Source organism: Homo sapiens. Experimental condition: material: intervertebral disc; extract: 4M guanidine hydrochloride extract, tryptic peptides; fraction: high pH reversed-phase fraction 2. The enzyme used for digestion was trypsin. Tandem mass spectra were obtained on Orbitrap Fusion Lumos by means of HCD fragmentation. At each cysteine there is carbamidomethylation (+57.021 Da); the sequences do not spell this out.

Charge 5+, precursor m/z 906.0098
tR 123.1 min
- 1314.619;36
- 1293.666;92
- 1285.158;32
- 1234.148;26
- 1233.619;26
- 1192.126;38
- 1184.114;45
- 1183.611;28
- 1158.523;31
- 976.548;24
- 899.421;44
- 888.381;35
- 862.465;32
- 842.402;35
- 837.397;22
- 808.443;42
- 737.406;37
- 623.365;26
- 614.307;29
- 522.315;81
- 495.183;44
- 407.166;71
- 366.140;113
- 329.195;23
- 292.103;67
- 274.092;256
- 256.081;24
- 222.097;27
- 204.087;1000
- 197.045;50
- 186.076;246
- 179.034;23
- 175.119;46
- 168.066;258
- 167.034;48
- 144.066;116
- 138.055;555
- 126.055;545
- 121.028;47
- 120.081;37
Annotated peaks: 175.119 -> y1 +R; 522.315 -> y4 +PHL; 623.365 -> y5 +T; 737.406 -> y6 +N; 808.443 -> y7 +A; 138.055 -> oxonium HexNAc fragment; 144.066 -> oxonium HexNAc fragment; 168.066 -> oxonium HexNAc-2H2O; 186.076 -> oxonium HexNAc-H2O; 204.087 -> oxonium HexNAc; 366.140 -> oxonium HexHexNAc; 1192.126 -> Y0²⁺; 1293.666 -> Y1²⁺; 120.081 -> immonium F
Proposed peptides: {"LGLSFNSISAVDNGSLANTPHLR carrying about 2143 Da of N-glycan of unsettled composition": "fairly confident, 90%"}
Neutral mass: 4525.013 Da